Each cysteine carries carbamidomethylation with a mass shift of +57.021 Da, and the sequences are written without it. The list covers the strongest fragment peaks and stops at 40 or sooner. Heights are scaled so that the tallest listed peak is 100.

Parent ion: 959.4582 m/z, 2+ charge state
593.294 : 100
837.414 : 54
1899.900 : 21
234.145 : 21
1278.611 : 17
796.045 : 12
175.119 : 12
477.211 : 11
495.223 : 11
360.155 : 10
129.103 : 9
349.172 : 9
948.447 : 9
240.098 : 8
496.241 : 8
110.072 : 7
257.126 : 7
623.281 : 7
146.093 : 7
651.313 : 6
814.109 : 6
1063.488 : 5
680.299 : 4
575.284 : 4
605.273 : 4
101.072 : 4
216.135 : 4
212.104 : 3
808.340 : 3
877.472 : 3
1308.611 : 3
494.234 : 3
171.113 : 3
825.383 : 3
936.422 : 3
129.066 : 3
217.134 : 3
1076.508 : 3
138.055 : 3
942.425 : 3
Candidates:
  QQGPTQGQQQPFPFDSK | 99%
Chemical formula: C84H124N24O28 | Theoretical neutral mass: 1916.9017 Da | Precursor error: +0.1 ppm | Cleavages seen: 8 of 16 | Protein: C2 NT-type domain-containing protein (Tb08.28F14.160, Q57W90) | Protein's organism: Trypanosoma brucei | Observed mass: 1916.902 Da | Residues the ladder does not order: G3-Q6, G7-Q8, P11-F12, S16-K17
Assigned peaks:
| m/z | ion |
|---|---|
| 101.07 | a1 |
| 129.10 | y1-18 |
| 216.14 | y2-18 |
| 234.15 | y2 |
| 240.10 | b2-17 |
| 257.13 | b2 |
| 349.17 | y3 |
| 360.16 | internal-PFD |
| 494.23 | b5-18 |
| 495.22 | b5-17 |
| 496.24 | y4 |
| 575.28 | y5-18 |
| 593.29 | y5 |
| 623.28 | b6-17 |
| 680.30 | b7-17 |
| 825.38 | b8 |
| 837.41 | y7 |
| 936.42 | b9-17 |
| 948.45 | y8-17 |
| 1063.49 | b10-18 |
| 1076.51 | y9-17 |
| 1278.61 | y11 |

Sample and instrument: The sample was taken from Trypanosoma brucei. Enzyme used for proteolysis: trypsin. The instrument in this experiment was Q Exactive. Fragment m/z values are singly charged equivalents where a charge could be assigned, and as recorded otherwise.